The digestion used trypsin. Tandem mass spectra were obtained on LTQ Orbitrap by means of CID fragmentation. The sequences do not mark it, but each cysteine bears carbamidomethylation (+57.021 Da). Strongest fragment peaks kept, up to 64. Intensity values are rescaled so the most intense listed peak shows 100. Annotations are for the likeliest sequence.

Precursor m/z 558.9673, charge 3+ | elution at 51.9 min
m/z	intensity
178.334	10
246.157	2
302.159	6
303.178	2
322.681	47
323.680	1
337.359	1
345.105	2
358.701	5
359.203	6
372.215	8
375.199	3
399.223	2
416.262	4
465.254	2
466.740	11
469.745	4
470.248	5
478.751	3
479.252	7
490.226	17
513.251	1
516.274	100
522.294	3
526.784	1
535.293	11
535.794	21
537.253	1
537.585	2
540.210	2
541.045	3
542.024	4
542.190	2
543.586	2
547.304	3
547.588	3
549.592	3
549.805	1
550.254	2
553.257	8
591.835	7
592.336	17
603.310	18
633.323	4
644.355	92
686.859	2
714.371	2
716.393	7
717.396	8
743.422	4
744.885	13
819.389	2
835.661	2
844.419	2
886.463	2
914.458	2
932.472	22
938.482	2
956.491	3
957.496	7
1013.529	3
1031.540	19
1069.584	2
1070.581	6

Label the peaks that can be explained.
303.178 -> y2, 322.681 -> y5(2+), 372.215 -> y6(2+), 399.223 -> internal-IEGV, 416.262 -> y3, 547.304 -> y4, 633.323 -> b6, 644.355 -> y5, 743.422 -> y6, 819.389 -> b8, 914.458 -> b9-H2O, 932.472 -> b9, 1013.529 -> b10-H2O, 1031.540 -> b10

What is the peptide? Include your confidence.
#1 FSIEGVDALVPMLQR, high, 99%

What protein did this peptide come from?
2-oxoglutarate dehydrogenase E1 component (odhA, P0C601), residues 209 to 223 (not unique: other genes encoding it, 3).

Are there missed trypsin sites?
There are none.

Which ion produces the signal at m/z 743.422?
Peak m/z 743.422 -> y6: the last 6 residues (VPMLQR), charge 1+.

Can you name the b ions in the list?
b6, b8, b9 and b10.